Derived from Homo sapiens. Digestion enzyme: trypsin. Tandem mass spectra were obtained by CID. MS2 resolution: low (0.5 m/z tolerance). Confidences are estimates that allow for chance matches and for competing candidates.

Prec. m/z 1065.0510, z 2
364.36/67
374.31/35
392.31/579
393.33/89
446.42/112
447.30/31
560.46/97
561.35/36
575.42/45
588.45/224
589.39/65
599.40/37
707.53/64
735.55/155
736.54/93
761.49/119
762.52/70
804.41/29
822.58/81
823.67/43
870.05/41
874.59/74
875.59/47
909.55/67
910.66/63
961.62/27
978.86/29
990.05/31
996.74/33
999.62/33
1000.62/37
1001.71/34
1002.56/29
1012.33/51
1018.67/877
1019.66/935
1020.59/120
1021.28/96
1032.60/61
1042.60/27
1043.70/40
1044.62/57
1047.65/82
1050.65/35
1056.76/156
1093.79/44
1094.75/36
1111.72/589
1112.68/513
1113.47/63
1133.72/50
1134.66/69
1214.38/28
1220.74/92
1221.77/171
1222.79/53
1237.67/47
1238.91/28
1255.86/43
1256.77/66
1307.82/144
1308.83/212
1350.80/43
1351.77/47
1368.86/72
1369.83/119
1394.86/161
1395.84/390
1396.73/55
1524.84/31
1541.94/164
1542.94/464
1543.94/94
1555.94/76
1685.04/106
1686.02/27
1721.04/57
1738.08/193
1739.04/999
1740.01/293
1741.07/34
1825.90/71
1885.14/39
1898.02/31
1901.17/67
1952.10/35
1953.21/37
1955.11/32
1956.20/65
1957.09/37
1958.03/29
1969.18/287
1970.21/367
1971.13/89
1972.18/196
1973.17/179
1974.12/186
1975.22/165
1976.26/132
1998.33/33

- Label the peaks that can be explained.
  y4: 446.42
y5 +E: 575.42
y6 +W: 761.49
y7 +L: 874.59
y8 +S: 961.62
y9 +G: 1018.67
y10 +D: 1133.72
y11 +S: 1220.74
y12 +S: 1307.82
y13 +S: 1394.86
y14 +F: 1541.94
y16 +PV: 1738.08
b1 +(tmtpro)-S: 392.31
b3 +PV: 588.45
b4 +F: 735.55
b5 +S: 822.58
b6 +S: 909.55
b7 +S: 996.74
b8 +D: 1111.72
b10 +GS: 1255.86
b11 +L: 1368.86
b16: 1955.11
y9-H2O: 1000.62
y14-NH3: 1524.84
y16-NH3: 1721.04
b7-H2O: 978.86
b8-H2O: 1093.79
b10-H2O: 1237.67
b11-H2O: 1350.80
a1: 364.36
a3: 560.46
a4: 707.53
b1 iso1: 393.33
y4 iso1: 447.30
b3 iso1: 589.39
b4 iso1: 736.54
y6 iso1: 762.52
b5 iso1: 823.67
y7 iso1: 875.59
b8-H2O iso1: 1094.75
b8 iso1: 1112.68

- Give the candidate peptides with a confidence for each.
  1. (tmtpro)-SPVFSSSDGSLWETVAR 0.99

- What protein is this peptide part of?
  Integrator complex assembly factor BRAT1 (BRAT1, Q6PJG6), residues 269 to 285.

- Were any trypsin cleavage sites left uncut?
  None.

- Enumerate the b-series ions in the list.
  b1, b3, b4, b5, b6, b7, b8, b10, b11 and b16.